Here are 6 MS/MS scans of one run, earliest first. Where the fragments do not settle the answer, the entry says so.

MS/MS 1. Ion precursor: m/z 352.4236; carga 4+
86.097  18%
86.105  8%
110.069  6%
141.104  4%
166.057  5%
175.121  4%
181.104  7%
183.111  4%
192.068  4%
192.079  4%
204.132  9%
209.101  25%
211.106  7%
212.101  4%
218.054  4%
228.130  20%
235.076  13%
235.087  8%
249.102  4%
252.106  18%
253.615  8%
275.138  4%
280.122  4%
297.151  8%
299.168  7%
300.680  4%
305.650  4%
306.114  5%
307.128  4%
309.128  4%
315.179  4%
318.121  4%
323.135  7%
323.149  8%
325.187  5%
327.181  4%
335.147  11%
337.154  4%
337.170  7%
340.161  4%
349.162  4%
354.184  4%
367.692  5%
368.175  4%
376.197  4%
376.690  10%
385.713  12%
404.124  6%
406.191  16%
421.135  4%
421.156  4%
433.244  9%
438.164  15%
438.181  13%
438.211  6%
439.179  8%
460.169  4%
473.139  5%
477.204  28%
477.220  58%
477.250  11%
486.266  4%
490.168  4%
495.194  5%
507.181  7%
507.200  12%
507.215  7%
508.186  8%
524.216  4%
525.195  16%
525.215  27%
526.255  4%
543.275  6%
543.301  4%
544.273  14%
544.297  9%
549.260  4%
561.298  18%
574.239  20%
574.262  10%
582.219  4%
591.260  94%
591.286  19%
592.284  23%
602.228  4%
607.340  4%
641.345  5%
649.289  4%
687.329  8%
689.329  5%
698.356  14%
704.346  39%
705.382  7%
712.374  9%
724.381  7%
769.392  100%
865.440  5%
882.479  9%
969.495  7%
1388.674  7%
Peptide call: unassigned

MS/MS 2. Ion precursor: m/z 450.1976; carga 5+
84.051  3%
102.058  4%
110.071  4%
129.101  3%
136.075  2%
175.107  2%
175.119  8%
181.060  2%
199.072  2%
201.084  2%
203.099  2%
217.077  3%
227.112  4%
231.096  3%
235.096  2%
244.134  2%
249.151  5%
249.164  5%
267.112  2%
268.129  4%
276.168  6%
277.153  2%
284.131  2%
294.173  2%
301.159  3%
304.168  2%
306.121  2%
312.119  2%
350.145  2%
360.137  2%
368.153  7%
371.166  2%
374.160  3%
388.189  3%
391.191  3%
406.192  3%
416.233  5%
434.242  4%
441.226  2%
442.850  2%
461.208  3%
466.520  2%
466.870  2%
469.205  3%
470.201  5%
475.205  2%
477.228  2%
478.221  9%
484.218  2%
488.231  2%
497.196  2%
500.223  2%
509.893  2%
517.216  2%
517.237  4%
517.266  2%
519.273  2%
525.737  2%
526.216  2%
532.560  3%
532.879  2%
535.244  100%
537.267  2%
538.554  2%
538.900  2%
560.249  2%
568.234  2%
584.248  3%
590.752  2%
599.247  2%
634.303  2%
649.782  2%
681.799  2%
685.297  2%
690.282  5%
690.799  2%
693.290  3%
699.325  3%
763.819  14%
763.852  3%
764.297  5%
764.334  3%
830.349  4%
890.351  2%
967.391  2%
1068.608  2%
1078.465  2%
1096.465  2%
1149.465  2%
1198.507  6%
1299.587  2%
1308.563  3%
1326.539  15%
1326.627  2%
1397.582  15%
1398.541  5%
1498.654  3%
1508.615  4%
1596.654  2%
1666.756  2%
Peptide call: TEHTHSHHTEEAESVGSRSE - 0.75
Fragment ions: 110.071 imm(H), 201.084 int EA, 203.099 a2, 217.077 y2-H2O, 231.096 b2, 235.096 y2, 268.129 y5++, 301.159 int GSR, 350.145 b3-H2O, 360.137 int TEE, 368.153 b3, 374.160 y3-NH3, 388.189 int GSRS, 391.191 y3, 442.850 b11+++, 461.208 y9++, 469.205 b4, 475.205 b8-H2O++, 478.221 y4, 484.218 b8++, 497.196 int HTEE, 517.216 y10-NH3++, 517.237 y5-H2O, 525.737 y10++, 535.244 y5, 538.554 b14+++, 599.247 b10++, 634.303 y6, 690.282 b12-H2O++, 693.290 b6, 763.819 b13++, 830.349 b7, 967.391 b8, 1326.539 b11, 1397.582 b12, 1508.615 b13-H2O

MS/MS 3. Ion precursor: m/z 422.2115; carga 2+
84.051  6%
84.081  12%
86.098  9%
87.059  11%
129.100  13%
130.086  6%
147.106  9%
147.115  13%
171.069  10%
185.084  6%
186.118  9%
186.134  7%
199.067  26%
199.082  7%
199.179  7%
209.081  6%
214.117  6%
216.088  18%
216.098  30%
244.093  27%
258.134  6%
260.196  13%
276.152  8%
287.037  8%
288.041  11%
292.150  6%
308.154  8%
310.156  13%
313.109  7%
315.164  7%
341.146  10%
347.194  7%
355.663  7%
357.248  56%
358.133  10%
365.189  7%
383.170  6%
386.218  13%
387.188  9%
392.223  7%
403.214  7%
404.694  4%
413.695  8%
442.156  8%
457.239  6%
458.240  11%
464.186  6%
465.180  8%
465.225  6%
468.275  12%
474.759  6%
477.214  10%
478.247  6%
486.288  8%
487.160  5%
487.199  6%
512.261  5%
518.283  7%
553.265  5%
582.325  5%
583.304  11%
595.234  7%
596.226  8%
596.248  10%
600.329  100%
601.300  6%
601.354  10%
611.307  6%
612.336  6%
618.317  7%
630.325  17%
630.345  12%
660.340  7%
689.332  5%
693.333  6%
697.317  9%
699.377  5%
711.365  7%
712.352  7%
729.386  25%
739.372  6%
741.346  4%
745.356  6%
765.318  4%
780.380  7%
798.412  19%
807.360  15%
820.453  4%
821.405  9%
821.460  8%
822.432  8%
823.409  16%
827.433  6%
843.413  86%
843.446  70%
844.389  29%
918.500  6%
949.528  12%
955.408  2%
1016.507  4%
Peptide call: (cam)-GENEPLK - 0.85
Residues the ladder does not order: none
Fragment ions: 84.081 imm(K-NH3), 86.098 imm(L/I), 130.086 y1-NH3, 147.115 y1, 216.098 a2, 244.093 b2, 260.196 y2, 341.146 int NEP, 357.248 y3, 358.133 b3, 365.189 y6++, 413.695 prec-NH3++, 468.275 y4-H2O, 486.288 y4, 582.325 y5-H2O, 583.304 y5-NH3, 600.329 y5, 697.317 b6, 711.365 y6-H2O, 712.352 y6-NH3, 729.386 y6, 843.413 prec

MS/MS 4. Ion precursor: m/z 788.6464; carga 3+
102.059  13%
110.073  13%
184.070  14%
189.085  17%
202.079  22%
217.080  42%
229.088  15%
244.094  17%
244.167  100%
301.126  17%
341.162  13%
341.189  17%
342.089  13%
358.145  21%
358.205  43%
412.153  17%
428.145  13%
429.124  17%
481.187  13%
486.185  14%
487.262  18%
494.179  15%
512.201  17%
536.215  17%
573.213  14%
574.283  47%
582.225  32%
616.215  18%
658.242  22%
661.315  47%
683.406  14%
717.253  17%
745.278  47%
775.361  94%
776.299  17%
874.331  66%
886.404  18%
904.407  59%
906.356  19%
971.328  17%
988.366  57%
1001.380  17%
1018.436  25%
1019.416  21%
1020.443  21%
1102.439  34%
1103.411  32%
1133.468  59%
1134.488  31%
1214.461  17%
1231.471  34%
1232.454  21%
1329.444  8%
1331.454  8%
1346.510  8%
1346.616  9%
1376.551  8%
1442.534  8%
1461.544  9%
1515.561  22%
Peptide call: TDNNHYENNENN(deam)ENSSENPK - 0.45; else TDNNHYENNEN(deam)NENSSENPK - 0.30; else TDNNHYENN(deam)ENNENSSENPK - 0.15; else TDNNHYENNENNENSSENPK as its M+1 isotope - 0.10
Fragment ions under the best match: 110.073 imm(H), 189.085 a2, 217.080 b2, 244.094 int EN, 244.167 y2, 358.205 y3, 428.145 b4-NH3, 486.185 b8-NH3++, 574.283 y5, 582.225 b5, 661.315 y6, 745.278 b6, 775.361 y7, 874.331 b7, 886.404 y8-H2O, 904.407 y8, 988.366 b8, 1019.416 y9, 1102.439 b9, 1133.468 y10, 1231.471 b10, 1376.551 y12, 1442.534 b12-H2O

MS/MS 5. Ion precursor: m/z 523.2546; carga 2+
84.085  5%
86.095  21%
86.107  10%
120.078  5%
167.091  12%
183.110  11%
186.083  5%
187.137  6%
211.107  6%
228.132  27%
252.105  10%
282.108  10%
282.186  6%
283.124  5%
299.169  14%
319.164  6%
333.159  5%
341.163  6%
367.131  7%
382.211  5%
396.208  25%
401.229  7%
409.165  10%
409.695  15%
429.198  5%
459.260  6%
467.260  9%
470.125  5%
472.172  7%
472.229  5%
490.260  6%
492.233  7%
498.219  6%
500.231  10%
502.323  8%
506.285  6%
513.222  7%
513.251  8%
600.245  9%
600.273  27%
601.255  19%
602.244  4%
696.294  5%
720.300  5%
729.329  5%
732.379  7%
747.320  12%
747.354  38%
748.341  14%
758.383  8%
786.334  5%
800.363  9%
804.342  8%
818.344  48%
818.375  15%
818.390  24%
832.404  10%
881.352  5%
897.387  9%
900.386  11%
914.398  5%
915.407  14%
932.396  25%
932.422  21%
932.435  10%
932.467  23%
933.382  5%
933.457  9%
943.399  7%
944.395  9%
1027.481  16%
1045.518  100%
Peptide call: INAFSH(cam)GDK - 0.65; else INAFSHGD(cam)K - 0.05
Fragment ions under the best match: 86.095 imm(L/I), 211.107 b2-NH3, 228.132 b2, 299.169 b3, 319.164 y3, 409.695 y7++, 513.251 y4, 600.273 y5, 729.329 y6-H2O, 747.354 y6, 800.363 y7-H2O, 818.375 y7, 914.398 y8-H2O, 915.407 y8-NH3, 932.422 y8

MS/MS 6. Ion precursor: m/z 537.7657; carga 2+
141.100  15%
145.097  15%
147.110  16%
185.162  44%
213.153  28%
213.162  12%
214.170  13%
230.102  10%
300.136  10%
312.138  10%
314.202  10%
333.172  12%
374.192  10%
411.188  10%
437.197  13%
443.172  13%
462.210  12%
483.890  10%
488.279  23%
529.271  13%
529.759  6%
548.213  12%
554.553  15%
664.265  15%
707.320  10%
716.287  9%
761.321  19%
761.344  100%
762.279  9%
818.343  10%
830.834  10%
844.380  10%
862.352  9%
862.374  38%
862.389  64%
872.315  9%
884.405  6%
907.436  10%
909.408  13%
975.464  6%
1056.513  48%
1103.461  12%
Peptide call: VLTPSDEE(cam)K - 0.70
Fragment ions: 147.110 y1, 185.162 a2, 213.162 b2, 314.202 b3, 333.172 y2, 462.210 y3, 664.265 y5, 761.321 y6, 844.380 y7-H2O, 862.374 y7, 975.464 y8

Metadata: Experimental condition: organism: Helicobacter pylori. Proteolysis: trypsin.